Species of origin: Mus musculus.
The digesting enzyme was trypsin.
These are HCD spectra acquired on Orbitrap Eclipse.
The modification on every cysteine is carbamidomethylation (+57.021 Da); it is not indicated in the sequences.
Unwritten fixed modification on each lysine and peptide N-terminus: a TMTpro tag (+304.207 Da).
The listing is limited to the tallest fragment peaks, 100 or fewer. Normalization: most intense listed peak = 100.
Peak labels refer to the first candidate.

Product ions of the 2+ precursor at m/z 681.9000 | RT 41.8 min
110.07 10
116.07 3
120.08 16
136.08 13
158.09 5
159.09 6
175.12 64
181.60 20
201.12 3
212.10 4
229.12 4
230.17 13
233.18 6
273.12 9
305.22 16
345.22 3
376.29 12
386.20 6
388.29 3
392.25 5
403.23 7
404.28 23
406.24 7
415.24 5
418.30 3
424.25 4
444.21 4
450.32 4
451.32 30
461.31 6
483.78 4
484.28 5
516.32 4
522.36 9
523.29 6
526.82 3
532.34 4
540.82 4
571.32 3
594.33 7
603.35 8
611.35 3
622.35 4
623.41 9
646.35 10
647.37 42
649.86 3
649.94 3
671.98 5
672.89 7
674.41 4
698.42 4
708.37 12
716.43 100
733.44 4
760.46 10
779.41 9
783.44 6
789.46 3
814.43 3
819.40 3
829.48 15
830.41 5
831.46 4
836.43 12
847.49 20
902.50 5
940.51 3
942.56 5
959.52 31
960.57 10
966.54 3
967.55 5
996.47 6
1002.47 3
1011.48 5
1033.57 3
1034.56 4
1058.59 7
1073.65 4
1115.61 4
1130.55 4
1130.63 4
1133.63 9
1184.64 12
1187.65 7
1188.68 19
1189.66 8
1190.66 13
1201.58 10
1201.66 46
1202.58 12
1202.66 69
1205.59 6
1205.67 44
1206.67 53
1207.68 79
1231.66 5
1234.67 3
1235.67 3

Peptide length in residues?
10 amino acid residues.

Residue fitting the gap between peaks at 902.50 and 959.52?
The step is 57.02; glycine (G) has residue mass 57.02 and matches it.

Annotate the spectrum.
- y1 +R, 175.12
- y3 +LD, 403.23
- y4 +L, 516.32
- y5 +S, 603.35
- y6 +L, 716.43
- y7 +D, 831.46
- y8 +A, 902.50
- y9 +G, 959.52
- b1 +V, 404.28
- b2 +G, 461.31
- b3 +A, 532.34
- b4 +D, 647.37
- b5 +L, 760.46
- b6 +S, 847.49
- b7 +L, 960.57
- b8 +L, 1073.65
- b9 +D, 1188.68
- y1-NH3, 158.09
- y2-NH3, 273.12
- y3-NH3, 386.20
- y6-H2O, 698.42
- y7-NH3, 814.43
- b6-H2O, 829.48
- b7-H2O, 942.56
- a1, 376.29
- precursor-H2O 2+, 672.89
- cleaved tag, 305.22

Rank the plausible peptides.
VGADLSLLDR
Posterior probability: 99%